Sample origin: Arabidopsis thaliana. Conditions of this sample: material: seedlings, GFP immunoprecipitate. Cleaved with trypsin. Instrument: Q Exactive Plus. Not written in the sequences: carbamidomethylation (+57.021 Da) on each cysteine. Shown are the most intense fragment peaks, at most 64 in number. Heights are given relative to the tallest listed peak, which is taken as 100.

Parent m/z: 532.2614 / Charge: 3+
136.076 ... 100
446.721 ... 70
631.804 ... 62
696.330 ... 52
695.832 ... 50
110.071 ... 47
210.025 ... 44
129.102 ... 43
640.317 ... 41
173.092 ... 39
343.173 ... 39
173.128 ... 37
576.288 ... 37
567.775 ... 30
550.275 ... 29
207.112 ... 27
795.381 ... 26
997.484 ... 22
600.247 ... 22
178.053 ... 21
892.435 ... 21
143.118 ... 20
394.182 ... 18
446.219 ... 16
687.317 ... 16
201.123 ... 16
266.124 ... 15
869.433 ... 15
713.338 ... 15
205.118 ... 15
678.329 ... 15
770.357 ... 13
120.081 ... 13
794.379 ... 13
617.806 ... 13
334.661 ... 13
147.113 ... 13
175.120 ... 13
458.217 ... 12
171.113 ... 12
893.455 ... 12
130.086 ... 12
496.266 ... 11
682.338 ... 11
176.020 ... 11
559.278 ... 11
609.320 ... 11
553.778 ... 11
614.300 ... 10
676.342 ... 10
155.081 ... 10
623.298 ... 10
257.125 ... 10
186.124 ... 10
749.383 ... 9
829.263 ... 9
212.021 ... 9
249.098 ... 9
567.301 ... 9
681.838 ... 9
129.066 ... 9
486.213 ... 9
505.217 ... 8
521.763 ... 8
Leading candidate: YGQHNIGVQHQQVS, 99%
Chemical formula: C68H103N23O22; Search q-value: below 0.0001; Precursor neutral mass: 1593.762 Da; Order not shown by the fragments: Y1-H4, V13-S14
Peaks accounted for:
136.076 ... 100 <immonium Y>
446.721 ... 70 <?>
631.804 ... 62 <b11 2+>
696.330 ... 52 <b12 2+ isotope>
695.832 ... 50 <b12 2+>
110.071 ... 47 <immonium H>
210.025 ... 44 <?>
129.102 ... 43 <?>
640.317 ... 41 <?>
173.092 ... 39 <?>
343.173 ... 39 <?>
173.128 ... 37 <?>
576.288 ... 37 <?>
567.775 ... 30 <b10 2+>
550.275 ... 29 <?>
207.112 ... 27 <?>
795.381 ... 26 <?>
997.484 ... 22 <b9>
600.247 ... 22 <b5>
178.053 ... 21 <?>
892.435 ... 21 <?>
143.118 ... 20 <?>
394.182 ... 18 <internal QHQ>
446.219 ... 16 <?>
687.317 ... 16 <b12-NH3 2+>
201.123 ... 16 <?>
266.124 ... 15 <?>
869.433 ... 15 <b8>
713.338 ... 15 <b6>
205.118 ... 15 <y2>
678.329 ... 15 <?>
770.357 ... 13 <b7>
120.081 ... 13 <?>
794.379 ... 13 <?>
617.806 ... 13 <?>
334.661 ... 13 <?>
147.113 ... 13 <?>
175.120 ... 13 <?>
458.217 ... 12 <a4>
171.113 ... 12 <?>
893.455 ... 12 <?>
130.086 ... 12 <?>
496.266 ... 11 <?>
682.338 ... 11 <?>
176.020 ... 11 <?>
559.278 ... 11 <?>
609.320 ... 11 <?>
553.778 ... 11 <?>
614.300 ... 10 <?>
676.342 ... 10 <?>
155.081 ... 10 <?>
623.298 ... 10 <b11-NH3 2+>
257.125 ... 10 <?>
186.124 ... 10 <?>
749.383 ... 9 <?>
829.263 ... 9 <?>
212.021 ... 9 <?>
249.098 ... 9 <?>
567.301 ... 9 <?>
681.838 ... 9 <?>
129.066 ... 9 <?>
486.213 ... 9 <b4>
505.217 ... 8 <?>
521.763 ... 8 <?>